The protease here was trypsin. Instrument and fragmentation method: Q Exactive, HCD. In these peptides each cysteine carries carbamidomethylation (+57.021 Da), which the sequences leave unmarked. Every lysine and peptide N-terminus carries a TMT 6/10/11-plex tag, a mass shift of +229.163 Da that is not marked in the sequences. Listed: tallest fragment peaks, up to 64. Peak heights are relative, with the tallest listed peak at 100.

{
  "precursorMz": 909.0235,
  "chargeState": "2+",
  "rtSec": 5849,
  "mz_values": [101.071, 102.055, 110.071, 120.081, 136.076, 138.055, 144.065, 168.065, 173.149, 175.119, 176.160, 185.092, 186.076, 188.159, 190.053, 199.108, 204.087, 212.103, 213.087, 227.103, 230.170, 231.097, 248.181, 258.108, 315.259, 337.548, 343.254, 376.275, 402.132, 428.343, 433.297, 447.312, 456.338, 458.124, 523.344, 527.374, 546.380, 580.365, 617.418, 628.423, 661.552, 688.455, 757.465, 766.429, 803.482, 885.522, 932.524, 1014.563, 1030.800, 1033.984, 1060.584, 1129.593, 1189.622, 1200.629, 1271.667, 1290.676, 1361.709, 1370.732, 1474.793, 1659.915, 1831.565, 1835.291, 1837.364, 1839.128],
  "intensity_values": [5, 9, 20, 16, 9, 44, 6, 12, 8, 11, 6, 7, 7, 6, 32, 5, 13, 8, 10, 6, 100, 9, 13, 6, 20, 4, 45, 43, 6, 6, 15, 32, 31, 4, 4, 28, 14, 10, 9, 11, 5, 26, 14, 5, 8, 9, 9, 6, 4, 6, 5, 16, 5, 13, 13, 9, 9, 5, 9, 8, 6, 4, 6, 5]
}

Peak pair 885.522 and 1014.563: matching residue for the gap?
With a residue mass of 129.043, glutamate (E) matches the gap of 129.041.

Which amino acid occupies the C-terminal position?
Lysine, written K.

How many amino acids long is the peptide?
13 residues.

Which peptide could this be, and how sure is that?
LLATEQEDAAVAK, 0.99

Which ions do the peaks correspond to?
101.07 [Imm-Q], 102.06 [Imm-E], 213.09 [internal-TE-H2O], 230.17 [tag ion], 231.10 [internal-TE], 258.11 [internal-EQ], 315.26 [a1], 343.25 [b1], 376.28 [y1], 428.34 [a2], 447.31 [y2], 456.34 [b2], 527.37 [b3], 546.38 [y3], 617.42 [y4], 628.42 [b4], 688.46 [y5], 757.47 [b5], 803.48 [y6], 885.52 [b6], 932.52 [y7], 1014.56 [b7], 1060.58 [y8], 1129.59 [b8], 1189.62 [y9], 1200.63 [b9], 1271.67 [b10], 1290.68 [y10], 1361.71 [y11], 1370.73 [b11], 1474.79 [y12]

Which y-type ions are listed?
y1, y2, y3, y4, y5, y6, y7, y8, y9, y10, y11 and y12.

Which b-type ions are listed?
b1, b2, b3, b4, b5, b6, b7, b8, b9, b10 and b11.

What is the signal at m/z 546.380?
Assignment for m/z 546.380: y3, i.e. the last 3 residues (VAK), charge 1+.

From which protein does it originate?
Ribosome-binding protein 1 (Rrbp1, Q99PL5), residues 911 to 923.